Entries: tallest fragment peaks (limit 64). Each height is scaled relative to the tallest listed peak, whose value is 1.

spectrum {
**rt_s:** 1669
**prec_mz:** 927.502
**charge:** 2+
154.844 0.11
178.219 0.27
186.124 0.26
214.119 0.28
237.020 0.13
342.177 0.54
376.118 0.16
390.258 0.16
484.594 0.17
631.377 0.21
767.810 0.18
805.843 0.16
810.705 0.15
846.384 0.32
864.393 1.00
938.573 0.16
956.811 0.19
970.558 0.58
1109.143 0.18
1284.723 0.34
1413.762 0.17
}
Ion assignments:
y5: 631.377
y8: 970.558
y11: 1284.723
y12: 1413.762
b2: 214.119
b3: 342.177
a2: 186.124
Possible sequences:
1. NVQVESVQPEIIENKK: very likely, 90%
Chemical formula: C80H136N22O28
Calculated mass: 1852.9894 Da
Explained intensity: 41%
Cleavages seen: 6 of 15
Species: Flavobacterium johnsoniae
Observed mass: 1852.989 Da
Order not fixed by the main ion series: N1-V2, S6-Q8, P9-I11, I12-K16

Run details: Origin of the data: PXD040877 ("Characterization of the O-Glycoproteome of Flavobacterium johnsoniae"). Sample organism: Flavobacterium johnsoniae UW101. The digest was prepared with trypsin. MS/MS acquired on Orbitrap Fusion Lumos.